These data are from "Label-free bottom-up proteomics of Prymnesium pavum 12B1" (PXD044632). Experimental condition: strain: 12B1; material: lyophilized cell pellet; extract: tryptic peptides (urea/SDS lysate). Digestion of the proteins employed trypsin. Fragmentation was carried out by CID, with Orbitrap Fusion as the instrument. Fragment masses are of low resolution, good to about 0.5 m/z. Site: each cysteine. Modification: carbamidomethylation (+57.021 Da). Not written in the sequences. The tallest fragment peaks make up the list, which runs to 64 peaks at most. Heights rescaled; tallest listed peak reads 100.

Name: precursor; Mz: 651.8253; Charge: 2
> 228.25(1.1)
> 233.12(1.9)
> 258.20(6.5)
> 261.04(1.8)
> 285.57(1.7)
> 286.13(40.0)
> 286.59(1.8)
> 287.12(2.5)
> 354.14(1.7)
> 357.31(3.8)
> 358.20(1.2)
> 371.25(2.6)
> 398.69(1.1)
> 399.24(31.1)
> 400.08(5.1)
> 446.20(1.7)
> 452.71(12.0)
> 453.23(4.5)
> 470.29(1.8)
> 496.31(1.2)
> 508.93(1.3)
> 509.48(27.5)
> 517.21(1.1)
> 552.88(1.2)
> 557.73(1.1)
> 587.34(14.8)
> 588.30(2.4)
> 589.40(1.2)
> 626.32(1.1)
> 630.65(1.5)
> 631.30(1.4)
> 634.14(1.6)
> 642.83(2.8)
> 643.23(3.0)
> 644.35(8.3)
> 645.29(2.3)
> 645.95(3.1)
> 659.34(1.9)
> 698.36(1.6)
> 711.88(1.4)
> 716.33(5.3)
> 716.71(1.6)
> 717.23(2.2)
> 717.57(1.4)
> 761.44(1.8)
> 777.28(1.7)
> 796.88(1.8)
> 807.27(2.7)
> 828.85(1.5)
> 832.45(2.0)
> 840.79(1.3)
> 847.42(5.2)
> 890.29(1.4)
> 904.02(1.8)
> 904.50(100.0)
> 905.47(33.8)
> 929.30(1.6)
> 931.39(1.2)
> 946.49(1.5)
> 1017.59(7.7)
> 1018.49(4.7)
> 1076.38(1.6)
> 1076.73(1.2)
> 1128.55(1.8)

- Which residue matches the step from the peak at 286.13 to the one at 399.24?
  The spacing comes out at 113.11. That corresponds to leucine or isoleucine (L/I), residue mass 113.08.

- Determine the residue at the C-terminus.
  R = arginine.

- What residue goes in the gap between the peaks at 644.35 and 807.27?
  A gap of 162.92 fits tyrosine (Y), residue mass 163.06.

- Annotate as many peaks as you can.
  587.34 -> y5 | 644.35 -> y6 | 807.27 -> y7 | 904.50 -> y8 | 452.71 -> y8++ | 1017.59 -> y9 | 509.48 -> y9++ | 286.13 -> b3 | 399.24 -> b4 | 716.33 -> b7 | 258.20 -> a3 | 371.25 -> a4 | 642.83 -> parent-H2O++ | 400.08 -> b4 M+1 | 588.30 -> y5 M+1 | 645.29 -> y6 M+1 | 905.47 -> y8 M+1 | 1018.49 -> y9 M+1

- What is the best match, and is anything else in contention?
  1. DGILPYGPPSMR (confidence 99%)